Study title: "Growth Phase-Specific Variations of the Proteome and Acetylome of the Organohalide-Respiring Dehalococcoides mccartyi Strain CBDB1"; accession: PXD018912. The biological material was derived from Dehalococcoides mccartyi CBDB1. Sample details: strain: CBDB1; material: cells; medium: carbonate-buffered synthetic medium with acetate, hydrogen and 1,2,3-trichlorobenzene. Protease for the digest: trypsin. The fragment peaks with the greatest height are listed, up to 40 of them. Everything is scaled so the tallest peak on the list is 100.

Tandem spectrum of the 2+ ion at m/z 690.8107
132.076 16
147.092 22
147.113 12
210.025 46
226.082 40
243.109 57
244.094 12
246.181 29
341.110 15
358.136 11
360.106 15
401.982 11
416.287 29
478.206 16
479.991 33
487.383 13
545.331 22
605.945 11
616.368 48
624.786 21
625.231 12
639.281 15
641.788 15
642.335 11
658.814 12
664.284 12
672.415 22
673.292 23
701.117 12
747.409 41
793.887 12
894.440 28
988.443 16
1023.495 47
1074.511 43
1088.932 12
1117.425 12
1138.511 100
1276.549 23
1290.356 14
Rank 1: NQDEM[+15.9949]MAEGIVK, probability 0.95
Modified residues: oxidation on M5; Molecular formula: C55H93N15O22S2; Matched intensity: 60%; Bonds covered: 9 of 11; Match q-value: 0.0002
Fragment assignments:
y(1)+	147.113
y(2)+	246.181
y(4)+	416.287
y(5)+	545.331
y(6)+	616.368
y(7)+	747.409
y(8)+	894.440
y(9)+	1023.495
y(10)+	1138.511
b(2)+	243.109
b(3)+	358.136
y(10)-CH4SO+	1074.511
y(11)-H2O++	624.786
b(2)-NH3+	226.082
b(3)-NH3+	341.110
b(10)-H2O+	1117.425
precursor-CH4SO++	658.814
int(QD)	244.094